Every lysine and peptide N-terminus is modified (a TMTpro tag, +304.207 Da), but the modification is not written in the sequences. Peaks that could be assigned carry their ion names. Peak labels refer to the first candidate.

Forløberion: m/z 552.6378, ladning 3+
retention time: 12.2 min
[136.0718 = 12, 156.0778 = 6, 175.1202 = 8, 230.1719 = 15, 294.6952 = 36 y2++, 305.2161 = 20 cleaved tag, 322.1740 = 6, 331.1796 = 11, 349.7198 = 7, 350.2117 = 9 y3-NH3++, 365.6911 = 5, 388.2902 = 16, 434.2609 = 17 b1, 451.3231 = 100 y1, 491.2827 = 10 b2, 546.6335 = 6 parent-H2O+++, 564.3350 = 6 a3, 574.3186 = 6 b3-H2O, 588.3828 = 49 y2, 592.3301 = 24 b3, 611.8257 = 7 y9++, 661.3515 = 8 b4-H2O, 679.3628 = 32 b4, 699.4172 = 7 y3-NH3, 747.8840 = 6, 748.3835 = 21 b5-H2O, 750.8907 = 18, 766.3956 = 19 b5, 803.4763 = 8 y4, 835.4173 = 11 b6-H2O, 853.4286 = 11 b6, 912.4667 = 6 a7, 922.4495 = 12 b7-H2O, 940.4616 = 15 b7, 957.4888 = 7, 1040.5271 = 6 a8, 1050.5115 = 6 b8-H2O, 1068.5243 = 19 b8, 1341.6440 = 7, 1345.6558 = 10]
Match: EGTSSSSQHK 0.99
Modifications: only the fixed ones; Formula: C56[13C]14H116N16[15N]4O25; Precursor mass error: +8.7 ppm; Matched intensity: 78%; Source protein: Formin-1 (Fmn1, Q05860); Position in protein: 858-867; Precursor neutral mass: 1654.892 Da; Order not fixed by the main ion series: none

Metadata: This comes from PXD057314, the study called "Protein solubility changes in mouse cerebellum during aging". Taxon: Mus musculus. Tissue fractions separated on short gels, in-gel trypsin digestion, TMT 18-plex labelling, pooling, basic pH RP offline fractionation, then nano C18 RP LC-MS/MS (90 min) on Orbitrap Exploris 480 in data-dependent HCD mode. Recorded for this sample: run type: fraction series; material: cerebellum; fraction: 54. The peptides come from proteins digested with trypsin. Which instrument and fragmentation? Orbitrap Exploris 480 and HCD.